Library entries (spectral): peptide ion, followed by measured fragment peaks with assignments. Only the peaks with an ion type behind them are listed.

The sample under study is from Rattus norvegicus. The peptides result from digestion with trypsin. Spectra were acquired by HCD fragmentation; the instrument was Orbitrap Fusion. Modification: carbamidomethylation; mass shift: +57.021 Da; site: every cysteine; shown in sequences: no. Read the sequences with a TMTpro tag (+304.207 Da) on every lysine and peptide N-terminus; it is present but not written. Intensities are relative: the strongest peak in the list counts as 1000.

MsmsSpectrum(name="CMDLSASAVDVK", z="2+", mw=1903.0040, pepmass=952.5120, mass=np.array([305.214,451.320,465.245,550.388,596.284,665.415,711.312,764.484,824.394,911.430,922.554,982.463,1140.532,1354.631,1453.696]), h=np.array([1000,954,149,499,94,163,398,88,161,124,76,96,84,130,67]), annotation=["tag ion","y1","b1","y2","b2","y3","b3","y4","b4","b5","y6","b6","b8","b10","b11"])
Confidence: 0.99

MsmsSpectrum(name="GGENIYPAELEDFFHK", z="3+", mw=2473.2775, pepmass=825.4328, mass=np.array([120.081,136.076,141.102,169.097,215.139,243.134,245.077,285.135,294.693,298.140,305.214,332.160,358.161,362.236,368.227,411.223,419.257,451.320,461.203,499.274,540.266,548.299,570.368,588.379,634.347,655.293,662.342,735.447,747.431,775.426,882.514,910.495,938.489,997.542,1106.580,1126.584,1239.665,1240.673,1536.802,1537.802]), h=np.array([107,452,77,135,32,43,37,36,266,332,200,34,41,75,68,98,73,660,32,30,74,189,43,525,80,110,1000,152,287,656,97,93,634,70,32,60,30,34,48,85]), annotation=["imm. F","imm. Y","int(PA-CO)","int(PA)","int(EL-CO)","int(EL)","int(ED)","int(FH)","y2^2","int(PAE)","tag ion","int(YPA)","int(LED)","b1","y3^2","int(PAEL)","b2","y1","int(YPAE)","y5^2","int(PAELE)","b3","y2-H2O","y2","a4","int(PAELED)","b4","y3","a5","b5","y4","a6","b6","y5","b8","y6","y7","y7 13C","y10","y10 13C"])
Confidence: 0.99

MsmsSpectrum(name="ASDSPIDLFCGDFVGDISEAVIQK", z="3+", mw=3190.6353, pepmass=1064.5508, mass=np.array([120.081,201.123,217.082,218.059,272.124,288.119,305.214,308.106,320.124,326.171,333.086,348.256,376.251,387.187,419.192,451.320,463.283,480.154,561.367,562.352,578.310,579.378,647.331,665.342,692.462,762.395,791.530,847.484,862.567,875.479,990.505,991.609,1078.641,1103.589,1191.721,1222.665,1250.658,1363.773,1582.734,1583.739]), h=np.array([319,80,81,73,63,192,157,115,74,455,626,55,286,55,74,1000,81,372,131,274,495,884,150,906,870,53,316,72,182,403,832,82,207,501,45,43,288,172,50,68]), annotation=["imm. F","int(IS)","int(SE)","int(CG)","int(VGD)","int(SEA)","tag ion","int(FC)","int(GDF)","int(PID)","int(CGD)","a1","b1","int(SEAV)","int(GDFV)","y1","b2","int(FCGD)","y2-H2O","y2-NH3","b3","y2","b4-H2O","b4","y3","b5","y4","a6","y5","b6","b7","y6","y7","b8","y8","a9","b9","y10","b12","b12 13C"])
Confidence: 0.99